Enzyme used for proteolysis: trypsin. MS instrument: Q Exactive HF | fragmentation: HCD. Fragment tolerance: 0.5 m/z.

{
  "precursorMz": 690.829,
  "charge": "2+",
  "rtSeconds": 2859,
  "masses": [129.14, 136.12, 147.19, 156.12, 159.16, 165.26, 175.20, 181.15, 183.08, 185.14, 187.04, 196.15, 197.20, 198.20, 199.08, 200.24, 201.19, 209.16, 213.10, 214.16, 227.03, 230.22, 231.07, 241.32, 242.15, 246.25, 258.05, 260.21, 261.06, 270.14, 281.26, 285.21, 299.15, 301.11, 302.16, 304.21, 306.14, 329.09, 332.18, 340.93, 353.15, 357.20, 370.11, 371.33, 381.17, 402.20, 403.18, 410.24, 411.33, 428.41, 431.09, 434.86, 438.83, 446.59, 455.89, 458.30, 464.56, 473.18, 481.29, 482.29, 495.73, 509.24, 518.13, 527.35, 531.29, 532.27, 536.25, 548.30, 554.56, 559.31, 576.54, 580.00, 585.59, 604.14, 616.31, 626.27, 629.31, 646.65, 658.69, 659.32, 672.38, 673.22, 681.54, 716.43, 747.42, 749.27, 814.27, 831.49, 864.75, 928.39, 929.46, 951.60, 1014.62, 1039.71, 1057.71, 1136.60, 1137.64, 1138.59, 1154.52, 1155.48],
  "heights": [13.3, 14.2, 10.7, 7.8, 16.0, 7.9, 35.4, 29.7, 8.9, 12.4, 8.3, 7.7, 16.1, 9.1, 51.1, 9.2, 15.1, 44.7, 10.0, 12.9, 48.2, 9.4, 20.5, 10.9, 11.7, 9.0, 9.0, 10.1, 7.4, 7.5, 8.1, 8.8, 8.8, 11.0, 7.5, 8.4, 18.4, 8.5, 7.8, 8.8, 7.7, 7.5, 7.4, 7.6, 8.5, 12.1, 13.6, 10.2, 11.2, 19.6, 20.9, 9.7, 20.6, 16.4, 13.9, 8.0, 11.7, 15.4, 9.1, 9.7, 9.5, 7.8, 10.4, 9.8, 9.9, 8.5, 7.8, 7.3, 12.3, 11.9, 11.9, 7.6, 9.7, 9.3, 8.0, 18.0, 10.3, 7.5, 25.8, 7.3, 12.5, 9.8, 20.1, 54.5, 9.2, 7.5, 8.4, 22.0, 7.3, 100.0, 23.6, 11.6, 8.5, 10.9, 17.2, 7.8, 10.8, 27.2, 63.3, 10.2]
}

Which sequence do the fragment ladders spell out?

The precursor ion (m/z 690.829, charge 2+) has a neutral mass of 1379.643 Da.

y ladder (C-terminus first), start = water + proton (19.018):
y1 175.20: +156.18 = R
y 402.20: +227.00 = maybe A + R, or K/Q + V, or L/I + N; order not shown
y 473.18: +70.98 = A
y 659.32: +186.14 = W
y 716.43: +57.11 = G
y 831.49: +115.06 = D
y 928.39: +96.90 = P
y 1057.71: +129.32 = E
y 1154.52: +96.81 = P
Remaining mass between the last y ion and MH+: 226.13 = maybe E + P, or L/I + L/I; order not shown

These singly charged ions give only part of the sequence: [226.13 Da]PEPDGWA[227.00 Da]R.

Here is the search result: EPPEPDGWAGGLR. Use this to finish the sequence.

EP weighs 226.095, for the gap of 226.13.
GGL weighs 227.127, for the gap of 227.00.
Its calculated mass is 1379.647 Da, and the precursor gives 1379.643.

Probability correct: 0.99
Marked peaks: 175.20 = y(1) | 402.20 = y(4) | 473.18 = y(5) | 659.32 = y(6) | 716.43 = y(7) | 831.49 = y(8) | 928.39 = y(9) | 1057.71 = y(10) | 1154.52 = y(11) | 227.03 = b(2) | 270.14 = y(2)-18 | 1136.60 = y(11)-18 | 209.16 = b(2)-18 | 306.14 = b(3)-18 | 199.08 = a(2) | 159.16 = immonium W | 929.46 = y(9) iso1 | 1155.48 = y(11) iso1